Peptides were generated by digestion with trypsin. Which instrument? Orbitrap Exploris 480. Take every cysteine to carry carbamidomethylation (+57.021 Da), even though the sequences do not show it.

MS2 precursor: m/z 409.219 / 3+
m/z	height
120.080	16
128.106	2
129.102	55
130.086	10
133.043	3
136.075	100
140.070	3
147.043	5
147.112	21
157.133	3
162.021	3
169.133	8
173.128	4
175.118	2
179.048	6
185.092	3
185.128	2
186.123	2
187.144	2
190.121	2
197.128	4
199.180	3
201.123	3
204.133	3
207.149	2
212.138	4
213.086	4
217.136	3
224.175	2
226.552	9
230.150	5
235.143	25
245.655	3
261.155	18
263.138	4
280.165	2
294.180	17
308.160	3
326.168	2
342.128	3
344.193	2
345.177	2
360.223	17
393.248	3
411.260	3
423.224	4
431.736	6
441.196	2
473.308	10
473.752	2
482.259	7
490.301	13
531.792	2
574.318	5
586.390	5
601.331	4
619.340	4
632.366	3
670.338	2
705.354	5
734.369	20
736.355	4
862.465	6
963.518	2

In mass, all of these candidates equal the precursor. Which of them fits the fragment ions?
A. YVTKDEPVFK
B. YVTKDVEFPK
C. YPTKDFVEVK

Answer A: YVTKDEPVFK. b and y ions that find a matching peak: 15 for A, 9 for B and 2 for C.

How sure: 99%
Ions assigned:
- y1, 147.112
- y2, 294.180
- y3, 393.248
- y3^2, 197.128
- y4, 490.301
- y4^2, 245.655
- y5, 619.340
- y6, 734.369
- y7, 862.465
- y7^2, 431.736
- y8, 963.518
- y8^2, 482.259
- y9^2, 531.792
- b2, 263.138
- b6, 736.355
- y1-H2O, 129.102
- y1-NH3, 130.086
- y5-H2O, 601.331
- y7-NH3^2, 423.224
- a2, 235.143
- internal VT-CO, 173.128
- internal VT, 201.123
- internal TK-H2O, 212.138
- internal TK, 230.150
- internal EPV-H2O, 308.160
- internal EPV, 326.168
- internal DEP, 342.128
- internal PVF, 344.193
- internal TKD, 345.177
- internal DEPV, 441.196
- imm F, 120.080
- imm Y, 136.075